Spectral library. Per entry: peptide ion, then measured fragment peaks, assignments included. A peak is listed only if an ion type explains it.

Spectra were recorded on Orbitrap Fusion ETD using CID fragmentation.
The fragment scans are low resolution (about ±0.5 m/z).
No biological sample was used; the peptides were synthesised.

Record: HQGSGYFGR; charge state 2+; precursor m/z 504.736
232.12 <3.2> y2+
248.03 <8.7> b2-H2O+
249.02 <21.2> b2-NH3+
266.07 <25.7> b2+
305.08 <1.8> b3-H2O+
379.19 <7.2> y3+
392.06 <1.7> b4-H2O+
427.15 <20.1> y8-H2O++
436.18 <10.1> y8++
495.56 <25.4> prec-H2O++
599.21 <4.4> y5+
630.23 <1.6> b6+
686.25 <6.6> y6+
687.32 <1.6> y6+ 13C
743.26 <100.0> y7+
744.26 <28.4> y7+ 13C
853.31 <1.8> y8-H2O+
854.30 <4.2> y8-NH3+
871.26 <39.0> y8+
872.26 <11.9> y8+ 13C
Conf.: high, 99%